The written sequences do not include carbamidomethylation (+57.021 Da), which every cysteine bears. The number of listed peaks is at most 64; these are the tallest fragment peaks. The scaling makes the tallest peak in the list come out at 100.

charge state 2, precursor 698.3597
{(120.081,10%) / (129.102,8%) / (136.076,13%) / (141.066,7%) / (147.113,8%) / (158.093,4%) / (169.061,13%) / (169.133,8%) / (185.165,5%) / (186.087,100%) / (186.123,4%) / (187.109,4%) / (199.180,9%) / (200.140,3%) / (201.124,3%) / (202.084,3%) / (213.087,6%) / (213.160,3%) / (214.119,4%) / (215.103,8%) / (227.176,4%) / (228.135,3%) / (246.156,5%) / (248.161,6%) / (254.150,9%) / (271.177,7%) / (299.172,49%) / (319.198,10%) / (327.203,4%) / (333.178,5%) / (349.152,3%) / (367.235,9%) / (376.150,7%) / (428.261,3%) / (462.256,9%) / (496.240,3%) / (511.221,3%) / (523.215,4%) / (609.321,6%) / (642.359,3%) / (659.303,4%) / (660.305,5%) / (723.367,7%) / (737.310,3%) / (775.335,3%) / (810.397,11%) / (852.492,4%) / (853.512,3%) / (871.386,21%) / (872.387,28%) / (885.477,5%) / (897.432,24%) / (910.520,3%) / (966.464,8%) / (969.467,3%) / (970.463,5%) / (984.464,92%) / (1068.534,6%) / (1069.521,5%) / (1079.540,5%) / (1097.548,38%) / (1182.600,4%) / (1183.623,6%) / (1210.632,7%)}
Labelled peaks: 120.081: immonium F, 129.102: y1-H2O, 147.113: y1, 158.093: a2, 169.061: b2-NH3, 186.087: b2, 187.109: int(E(me)A-CO), 199.180: int(LL-CO), 200.140: int(NL-CO), 201.124: int(LS), 202.084: int(SN), 215.103: int(E(me)A), 227.176: int(LL), 228.135: int(NL), 248.161: y2, 271.177: a3, 299.172: b3, 319.198: y3, 349.152: int(SNF), 376.150: int(SSSN), 462.256: y4, 609.321: y5, 723.367: y6, 810.397: y7, 897.432: y8, 984.464: y9, 1079.540: y10-H2O, 1097.548: y10, 1210.632: y11
Top candidate: ANLLSSSNFE(me)ATK
Match probability: 0.90
Mods: methylation on E10
Molecular formula: C60H98N16O22
Theoretical neutral mass: 1394.7042 Da
Mass error: +0.5 ppm
Explained intensity: 68%
Source protein: Cytochrome b-c1 complex subunit 1, mitochondrial (COR1, P07256)
Taxon: Saccharomyces cerevisiae
Residues the ladder does not order: A1-N2

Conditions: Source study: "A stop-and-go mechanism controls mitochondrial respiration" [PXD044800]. Organism: Saccharomyces cerevisiae. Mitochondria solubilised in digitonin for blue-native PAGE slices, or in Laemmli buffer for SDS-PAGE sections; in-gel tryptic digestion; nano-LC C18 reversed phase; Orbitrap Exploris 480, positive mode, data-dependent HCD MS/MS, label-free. Sample details: material: mitochondria. The peptides result from digestion with trypsin. Source instrument: Orbitrap Exploris 480.